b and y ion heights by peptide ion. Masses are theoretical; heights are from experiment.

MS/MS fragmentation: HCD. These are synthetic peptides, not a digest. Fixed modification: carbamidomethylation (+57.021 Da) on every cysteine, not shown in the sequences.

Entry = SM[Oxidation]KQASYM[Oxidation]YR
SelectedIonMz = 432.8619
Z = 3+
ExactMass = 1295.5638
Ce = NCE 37
#1 175.119 = 100 (y1)
#2 235.075 = 17 (b2)
#3 243.112 = 10 (y3 2+)
#4 338.182 = 66 (y2)
#5 363.170 = 4 (b3)
#6 485.218 = 47 (y3)
#7 491.228 = 12 (b4)
#8 562.265 = 4 (b5)
#9 648.281 = 23 (y4)
#10 649.297 = 10 (b6)
#11 735.313 = 9 (y5)
#12 806.350 = 7 (y6)
#13 934.409 = 6 (y7)
END

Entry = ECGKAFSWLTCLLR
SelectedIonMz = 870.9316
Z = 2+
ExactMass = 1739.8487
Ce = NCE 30
#1 175.119 = 24 (y1)
#2 288.203 = 6 (y2)
#3 290.081 = 18 (b2)
#4 347.102 = 5 (b3)
#5 475.197 = 4 (b4)
#6 546.234 = 27 (b5)
#7 561.318 = 19 (y4)
#8 662.365 = 38 (y5)
#9 693.302 = 13 (b6)
#10 697.884 = 6 (y11 2+)
#11 726.395 = 20 (y12 2+)
#12 775.449 = 35 (y6)
#13 780.334 = 5 (b7)
#14 806.410 = 15 (y13 2+)
#15 961.529 = 42 (y7)
#16 1048.561 = 89 (y8)
#17 1195.629 = 85 (y9)
#18 1266.666 = 100 (y10)
#19 1451.783 = 13 (y12)
END

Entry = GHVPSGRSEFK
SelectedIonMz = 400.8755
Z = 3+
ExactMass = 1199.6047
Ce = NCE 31
#1 147.113 = 17 (y1)
#2 195.088 = 100 (b2)
#3 294.156 = 26 (b3)
#4 294.181 = 11 (y2)
#5 454.235 = 95 (y8 2+)
#6 503.769 = 15 (y9 2+)
#7 723.378 = 3 (y6)
#8 810.410 = 20 (y7)
#9 907.438 = 8 (b9)
#10 907.463 = 8 (y8)
END

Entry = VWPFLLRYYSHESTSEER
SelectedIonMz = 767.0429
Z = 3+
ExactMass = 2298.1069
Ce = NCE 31
#1 152.584 = 1 (y2 2+)
#2 175.119 = 7 (y1)
#3 286.155 = 19 (b2)
#4 304.162 = 8 (y2)
#5 487.712 = 3 (y8 2+)
#6 520.236 = 2 (y4)
#7 531.228 = 1 (y9 2+)
#8 621.284 = 3 (y5)
#9 708.316 = 13 (y6)
#10 772.342 = 2 (y12 2+)
#11 828.884 = 5 (y13 2+)
#12 837.358 = 9 (y7)
#13 885.426 = 9 (y14 2+)
#14 958.961 = 11 (y15 2+)
#15 974.417 = 2 (y8)
#16 998.484 = 5 (b16 2+)
#17 1007.487 = 100 (y16 2+)
#18 1061.449 = 2 (y9)
#19 1100.526 = 1 (y17 2+)
END

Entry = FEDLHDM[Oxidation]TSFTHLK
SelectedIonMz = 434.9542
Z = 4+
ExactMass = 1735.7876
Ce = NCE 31
#1 147.113 = 32 (y1)
#2 199.132 = 10 (y3 2+)
#3 249.655 = 9 (y4 2+)
#4 260.197 = 40 (y2)
#5 277.118 = 24 (b2)
#6 321.648 = 2 (b5 2+)
#7 323.190 = 17 (y5 2+)
#8 366.706 = 10 (y6 2+)
#9 379.161 = 6 (b6 2+)
#10 392.145 = 11 (b3)
#11 397.256 = 45 (y3)
#12 411.529 = 5 (y10 3+)
#13 417.229 = 2 (y7 2+)
#14 449.224 = 14 (y11 3+)
#15 452.679 = 5 (b7 2+)
#16 487.566 = 5 (y12 3+)
#17 498.303 = 91 (y4)
#18 548.261 = 2 (y9 2+)
#19 616.790 = 19 (y10 2+)
#20 645.372 = 100 (y5)
#21 673.332 = 8 (y11 2+)
#22 730.846 = 6 (y12 2+)
#23 732.404 = 53 (y6)
#24 833.452 = 15 (y7)
#25 1092.430 = 2 (b9)
#26 1095.514 = 2 (y9)
END

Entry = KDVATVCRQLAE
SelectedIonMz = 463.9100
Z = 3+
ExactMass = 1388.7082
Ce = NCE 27
#1 148.060 = 100 (y1)
#2 219.098 = 34 (y2)
#3 244.129 = 8 (b2)
#4 343.198 = 7 (b3)
#5 414.235 = 8 (b4)
#6 465.745 = 5 (b8 2+)
#7 515.282 = 19 (b5)
#8 529.774 = 90 (b9 2+)
#9 586.316 = 87 (b10 2+)
#10 614.351 = 7 (b6)
#11 616.341 = 6 (y5)
#12 621.835 = 64 (b11 2+)
#13 776.372 = 24 (y6)
#14 875.440 = 2 (y7)
END

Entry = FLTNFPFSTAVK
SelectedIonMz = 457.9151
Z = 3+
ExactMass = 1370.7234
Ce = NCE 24
#1 147.113 = 31 (y1)
#2 261.160 = 63 (b2)
#3 375.213 = 100 (y7 2+)
#4 476.250 = 87 (b4)
#5 505.298 = 33 (y5)
#6 623.319 = 73 (b5)
#7 652.366 = 45 (y6)
#8 720.372 = 22 (b6)
#9 749.419 = 55 (y7)
END

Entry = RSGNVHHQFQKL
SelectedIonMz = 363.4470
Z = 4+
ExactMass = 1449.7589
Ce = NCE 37
#1 132.102 = 21 (y1)
#2 244.140 = 31 (b2)
#3 260.197 = 32 (y2)
#4 301.162 = 93 (b3)
#5 326.170 = 9 (b6 2+)
#6 394.699 = 17 (b7 2+)
#7 403.216 = 21 (y10 3+)
#8 415.205 = 96 (b4)
#9 458.728 = 25 (b8 2+)
#10 469.254 = 10 (y7 2+)
#11 514.273 = 36 (b5)
#12 651.332 = 100 (b6)
END

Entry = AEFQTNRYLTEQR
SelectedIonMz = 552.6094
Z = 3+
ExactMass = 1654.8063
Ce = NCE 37
#1 175.119 = 29 (y1)
#2 201.087 = 40 (b2)
#3 303.178 = 49 (y2)
#4 348.155 = 2 (b3)
#5 432.220 = 14 (y3)
#6 483.262 = 4 (y7 2+)
#7 533.268 = 26 (y4)
#8 540.283 = 13 (y8 2+)
#9 590.807 = 57 (y9 2+)
#10 654.836 = 52 (y10 2+)
#11 728.371 = 100 (y11 2+)
#12 741.355 = 1 (b12 2+)
#13 792.892 = 12 (y12 2+)
#14 809.415 = 14 (y6)
#15 847.406 = 2 (b7)
#16 1010.469 = 1 (b8)
END

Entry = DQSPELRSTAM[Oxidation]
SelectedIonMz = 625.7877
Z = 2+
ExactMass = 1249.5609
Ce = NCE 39
#1 166.053 = 57 (y1)
#2 237.090 = 16 (y2)
#3 244.093 = 100 (b2)
#4 331.125 = 20 (b3)
#5 425.170 = 2 (y4)
#6 460.729 = 23 (y8 2+)
#7 581.271 = 13 (y5)
#8 694.355 = 29 (y6)
#9 823.398 = 22 (y7)
#10 826.405 = 2 (b7)
#11 920.451 = 59 (y8)
#12 1007.483 = 30 (y9)
#13 1014.485 = 2 (b9)
#14 1085.522 = 3 (b10)
END

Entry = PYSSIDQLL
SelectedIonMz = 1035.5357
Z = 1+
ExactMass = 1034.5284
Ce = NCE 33
#1 261.123 = 100 (b2)
#2 348.155 = 96 (b3)
#3 373.245 = 5 (y3)
#4 435.187 = 78 (b4)
#5 548.271 = 19 (b5)
#6 663.298 = 77 (b6)
#7 791.357 = 35 (b7)
#8 904.441 = 14 (b8)
END

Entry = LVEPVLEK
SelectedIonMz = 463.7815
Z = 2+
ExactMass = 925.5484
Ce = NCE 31
#1 147.113 = 8 (y1)
#2 213.160 = 68 (b2)
#3 276.155 = 16 (y2)
#4 293.184 = 6 (y5 2+)
#5 342.202 = 8 (b3)
#6 389.239 = 38 (y3)
#7 439.255 = 18 (b4)
#8 488.308 = 9 (y4)
#9 538.324 = 1 (b5)
#10 585.361 = 100 (y5)
#11 714.403 = 100 (y6)
#12 813.472 = 39 (y7)
END